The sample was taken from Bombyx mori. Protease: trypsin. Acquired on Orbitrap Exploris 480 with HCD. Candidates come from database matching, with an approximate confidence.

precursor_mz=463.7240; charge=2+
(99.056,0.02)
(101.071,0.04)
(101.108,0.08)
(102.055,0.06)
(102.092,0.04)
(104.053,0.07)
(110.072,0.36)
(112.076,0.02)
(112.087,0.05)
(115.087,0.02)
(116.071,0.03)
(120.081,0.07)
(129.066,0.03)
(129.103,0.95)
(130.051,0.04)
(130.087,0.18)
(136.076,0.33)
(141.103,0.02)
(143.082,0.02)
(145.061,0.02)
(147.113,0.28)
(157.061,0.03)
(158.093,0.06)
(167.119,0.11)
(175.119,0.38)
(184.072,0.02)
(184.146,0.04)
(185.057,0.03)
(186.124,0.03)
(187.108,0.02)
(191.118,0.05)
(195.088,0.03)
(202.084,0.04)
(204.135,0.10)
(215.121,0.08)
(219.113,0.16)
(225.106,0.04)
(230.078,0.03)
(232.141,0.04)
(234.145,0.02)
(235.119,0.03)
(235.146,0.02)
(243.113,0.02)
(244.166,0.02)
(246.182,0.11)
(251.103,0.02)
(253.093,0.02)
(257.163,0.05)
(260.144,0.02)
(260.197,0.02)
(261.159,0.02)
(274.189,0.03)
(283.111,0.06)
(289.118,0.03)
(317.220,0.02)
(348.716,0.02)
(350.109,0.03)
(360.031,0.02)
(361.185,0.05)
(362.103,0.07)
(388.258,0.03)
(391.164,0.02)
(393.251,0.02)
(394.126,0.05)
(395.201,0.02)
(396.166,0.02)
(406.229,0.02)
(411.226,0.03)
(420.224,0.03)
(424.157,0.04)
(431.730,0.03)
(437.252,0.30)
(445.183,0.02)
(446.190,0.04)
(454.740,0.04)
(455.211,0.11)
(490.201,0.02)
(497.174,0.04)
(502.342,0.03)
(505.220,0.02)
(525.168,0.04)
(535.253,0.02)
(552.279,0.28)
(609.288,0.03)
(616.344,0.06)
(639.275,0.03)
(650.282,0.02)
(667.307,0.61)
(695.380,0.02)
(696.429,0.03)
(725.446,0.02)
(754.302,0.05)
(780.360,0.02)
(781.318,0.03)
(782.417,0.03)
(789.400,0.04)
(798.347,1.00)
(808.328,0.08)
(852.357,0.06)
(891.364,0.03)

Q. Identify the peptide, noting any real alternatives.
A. {"KMDDYVR": "99%"}

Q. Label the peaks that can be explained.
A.
y1+: 175.119
y2+: 274.189
y3+: 437.252
y4+: 552.279
y5+: 667.307
y6+: 798.347
b2+: 260.144
b4+: 490.201
y1-NH3+: 158.093
y2-NH3+: 257.163
y3-NH3+: 420.224
y4-NH3+: 535.253
y5-NH3+: 650.282
y6-NH3+: 781.318
y6-NH3++: 391.164
a1+: 101.108
prec-NH3++: 455.211
MDD internal: 362.103
DDY internal: 394.126
MDDY internal: 525.168
imm. M: 104.053
imm. R-NH3: 112.087
imm. Y: 136.076

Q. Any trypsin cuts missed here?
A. 1, namely after K1.

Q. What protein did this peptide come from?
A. DUF3456 domain-containing protein (A0A8R2AGH3), residues 88 to 94 (other genes whose proteins hold it: 1).

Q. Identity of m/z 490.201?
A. The ion b4+ gives the peak at m/z 490.201; it corresponds to the first 4 residues (KMDD), charge 1+.